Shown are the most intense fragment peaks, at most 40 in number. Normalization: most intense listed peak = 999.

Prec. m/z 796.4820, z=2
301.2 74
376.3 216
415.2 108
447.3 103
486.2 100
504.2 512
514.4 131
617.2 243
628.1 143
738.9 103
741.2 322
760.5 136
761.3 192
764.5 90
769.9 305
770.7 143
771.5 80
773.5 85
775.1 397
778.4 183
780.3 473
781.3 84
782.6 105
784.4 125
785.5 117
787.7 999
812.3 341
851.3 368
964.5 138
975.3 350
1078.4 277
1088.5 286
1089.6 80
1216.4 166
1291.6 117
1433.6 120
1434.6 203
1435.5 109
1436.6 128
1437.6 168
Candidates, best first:
1. (+229.16)-ANVNLAYLGAK(+229.16), confident, 99%
Modifications: a TMT 6/10/11-plex tag on the N-terminus and a TMT 6/10/11-plex tag on K11 | Elemental formula: C67[13C]8H124N16[15N]2O19 | Mass error: -0.3 ppm | Residues whose order the peaks leave open: none
Interpreted peaks: {"y2": 447.3, "y3": 504.2, "y4": 617.2, "y5": 780.3, "y6": 851.3, "y7": 964.5, "y8": 1078.4, "y10": 1291.6, "b1": 301.2, "b2": 415.2, "b4": 628.1, "b5": 741.2, "b6": 812.3, "b7": 975.3, "b8": 1088.5, "b10": 1216.4, "a3 or y3-H2O": 486.2, "parent-H2O²⁺": 787.7, "y5 isotope": 781.3, "b8 isotope": 1089.6}

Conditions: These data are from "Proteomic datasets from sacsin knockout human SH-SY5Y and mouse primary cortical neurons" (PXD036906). Taxon: Mus musculus. Enzyme: trypsin. Fragmentation method: CID. The fragment scans are low resolution (about ±0.5 m/z).